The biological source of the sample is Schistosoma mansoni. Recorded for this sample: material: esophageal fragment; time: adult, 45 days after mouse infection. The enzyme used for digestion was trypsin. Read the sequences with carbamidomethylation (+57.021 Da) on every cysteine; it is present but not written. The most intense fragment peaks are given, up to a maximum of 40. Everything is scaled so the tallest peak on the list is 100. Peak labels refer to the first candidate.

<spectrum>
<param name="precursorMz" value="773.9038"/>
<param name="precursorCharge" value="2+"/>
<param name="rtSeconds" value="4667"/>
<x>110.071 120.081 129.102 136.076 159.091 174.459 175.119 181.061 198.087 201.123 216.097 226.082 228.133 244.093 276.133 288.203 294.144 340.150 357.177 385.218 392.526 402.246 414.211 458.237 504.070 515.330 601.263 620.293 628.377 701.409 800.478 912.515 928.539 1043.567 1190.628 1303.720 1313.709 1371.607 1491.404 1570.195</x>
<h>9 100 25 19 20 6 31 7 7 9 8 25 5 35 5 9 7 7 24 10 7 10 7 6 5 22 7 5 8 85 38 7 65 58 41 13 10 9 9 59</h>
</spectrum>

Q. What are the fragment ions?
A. {"120.081": "immonium F", "159.091": "immonium W", "175.119": "y1", "216.097": "a2", "226.082": "b2-H2O", "228.133": "int. QV", "244.093": "b2", "288.203": "y2", "340.150": "b3-NH3", "357.177": "b3", "385.218": "y3-NH3", "402.246": "y3", "414.211": "int. QVW", "515.330": "y4", "601.263": "b5-H2O", "701.409": "y5", "800.478": "y6", "928.539": "y7", "1043.567": "y8", "1190.628": "y9", "1303.720": "y10"}

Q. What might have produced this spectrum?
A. QDLFDQVWINLR - 0.99

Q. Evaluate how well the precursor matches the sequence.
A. With a calculated m/z of 773.9043, the error comes to -0.6 ppm.

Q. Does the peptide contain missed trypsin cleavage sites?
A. No site was missed.